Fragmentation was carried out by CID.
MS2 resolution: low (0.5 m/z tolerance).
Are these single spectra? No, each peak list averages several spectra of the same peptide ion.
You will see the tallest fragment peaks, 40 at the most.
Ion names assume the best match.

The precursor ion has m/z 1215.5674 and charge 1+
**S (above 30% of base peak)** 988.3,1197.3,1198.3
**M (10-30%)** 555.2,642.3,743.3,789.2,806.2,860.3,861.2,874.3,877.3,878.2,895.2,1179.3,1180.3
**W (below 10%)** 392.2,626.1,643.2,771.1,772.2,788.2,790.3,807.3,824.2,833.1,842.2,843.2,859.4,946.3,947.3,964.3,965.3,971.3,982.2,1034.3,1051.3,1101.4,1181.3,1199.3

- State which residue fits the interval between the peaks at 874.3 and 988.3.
  gap=114.0; residue=asparagine (N); residue mass=114.0

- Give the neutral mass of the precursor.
  With 1.00728 as the proton mass, (m/z − 1.00728) × 1 = 1214.560 Da.

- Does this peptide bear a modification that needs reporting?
  Nope.

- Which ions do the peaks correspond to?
  * 555.2 = y(5)
* 642.3 = y(6) +S
* 743.3 = y(7) +T
* 874.3 = y(8) +M
* 988.3 = y(9) +N
* 1101.4 = y(10) +I
* 824.2 = b(7)
* 895.2 = b(8) +A
* 982.2 = b(9) +S
* 806.2 = b(7)-H2O
* 877.3 = b(8)-H2O
* 964.3 = b(9)-H2O
* 1051.3 = b(10)-H2O
* 1197.3 = precursor-H2O

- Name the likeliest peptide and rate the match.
  NINMTSYASSK - very high, 99%

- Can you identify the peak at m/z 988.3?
  You are looking at y(9) at m/z 988.3, which corresponds to the last 9 residues (NMTSYASSK), charge 1+.